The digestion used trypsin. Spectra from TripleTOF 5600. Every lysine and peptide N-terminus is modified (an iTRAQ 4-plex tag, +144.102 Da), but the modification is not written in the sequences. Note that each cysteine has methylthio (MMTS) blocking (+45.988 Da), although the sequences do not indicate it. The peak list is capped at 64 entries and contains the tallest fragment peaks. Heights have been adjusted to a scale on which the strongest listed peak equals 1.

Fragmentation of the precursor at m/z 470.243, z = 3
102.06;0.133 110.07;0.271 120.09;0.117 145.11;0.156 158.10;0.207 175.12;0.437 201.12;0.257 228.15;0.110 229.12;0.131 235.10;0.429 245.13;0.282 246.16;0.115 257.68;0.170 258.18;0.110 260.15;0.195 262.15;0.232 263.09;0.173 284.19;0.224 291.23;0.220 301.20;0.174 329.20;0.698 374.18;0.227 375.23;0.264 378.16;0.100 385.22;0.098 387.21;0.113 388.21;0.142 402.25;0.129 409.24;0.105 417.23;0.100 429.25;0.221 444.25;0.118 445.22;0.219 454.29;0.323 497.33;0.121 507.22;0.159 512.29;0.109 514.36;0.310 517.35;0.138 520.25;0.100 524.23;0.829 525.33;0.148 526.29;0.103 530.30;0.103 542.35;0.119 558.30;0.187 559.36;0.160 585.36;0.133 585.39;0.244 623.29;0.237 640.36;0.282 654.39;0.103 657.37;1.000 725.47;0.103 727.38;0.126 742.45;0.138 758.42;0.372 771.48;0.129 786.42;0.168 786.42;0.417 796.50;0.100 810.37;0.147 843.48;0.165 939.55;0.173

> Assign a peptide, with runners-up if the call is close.
  RLGADEVCISR, 0.99

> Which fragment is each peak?
y1 175.12; y2 262.15; b1 301.20; b5²⁺ 329.20; y3 375.23; b3-NH3 454.29; a4 514.36; y4 524.23; b4-NH3 525.33; b4 542.35; y5 623.29; b5-NH3 640.36; b5 657.37; a6 758.42; b6 786.42

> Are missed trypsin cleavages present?
Yes, 1: after R1.

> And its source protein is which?
NAD(P)-dependent alcohol dehydrogenase (DN052_02750, A0A2W1K7R5), residues 217 to 227.

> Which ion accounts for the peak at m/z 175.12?
m/z 175.12 = y1; the last residue (R), charge 1+.

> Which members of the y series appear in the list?
y1, y2, y3, y4 and y5.